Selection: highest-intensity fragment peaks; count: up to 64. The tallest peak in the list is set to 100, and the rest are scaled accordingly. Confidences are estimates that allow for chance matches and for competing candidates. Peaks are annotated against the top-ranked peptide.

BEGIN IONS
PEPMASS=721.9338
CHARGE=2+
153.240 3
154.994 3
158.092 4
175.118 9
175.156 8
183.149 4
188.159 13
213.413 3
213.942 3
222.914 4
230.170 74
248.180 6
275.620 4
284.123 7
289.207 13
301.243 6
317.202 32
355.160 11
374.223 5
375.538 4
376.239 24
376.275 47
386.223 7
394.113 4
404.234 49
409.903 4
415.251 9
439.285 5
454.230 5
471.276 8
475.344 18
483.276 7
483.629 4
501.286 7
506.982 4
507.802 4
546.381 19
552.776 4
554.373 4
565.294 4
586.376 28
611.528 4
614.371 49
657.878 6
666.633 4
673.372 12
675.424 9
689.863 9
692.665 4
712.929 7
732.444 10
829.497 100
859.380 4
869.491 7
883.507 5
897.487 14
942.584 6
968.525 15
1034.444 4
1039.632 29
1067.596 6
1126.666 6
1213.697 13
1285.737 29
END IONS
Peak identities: intact tag 230.170, int PGE 284.123, a1 289.207, b1 317.202, int PGEA 355.160, a2 376.239, y1 376.275, b2-H2O 386.223, b2 404.234, y6^2 415.251, int PGEAV 454.230, y2 475.344, b3-H2O 483.276, b3 501.286, y3 546.381, int PLPGEA 565.294, a4 586.376, b4 614.371, y4 675.424, precursor-H2O^2 712.929, y5 732.444, y6 829.497, a7 869.491, b7 897.487, y7 942.584, b8 968.525, y8 1039.632, b9 1067.596, y9 1126.666
Candidate: (+229.16)-SSPLPGEAVK(+229.16) - confident, 99%
PTMs: a TMT 6/10/11-plex tag on the N-terminus and a TMT 6/10/11-plex tag on K10; Elemental formula: C59[13C]8H113N13[15N]2O19; Theoretical neutral mass: 1441.8546 Da; Share of listed intensity explained: 74%; Backbone bonds with an ion: 9 of 9; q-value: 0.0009; Species: Mus musculus; Neutral mass: 1441.853 Da; Termini: one end was not made by the enzyme

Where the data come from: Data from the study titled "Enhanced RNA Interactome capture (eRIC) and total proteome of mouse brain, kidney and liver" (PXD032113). The material is from Mus musculus. The proteins underwent trypsin digestion. The mass spectrometer used for acquisition was Orbitrap Fusion Lumos.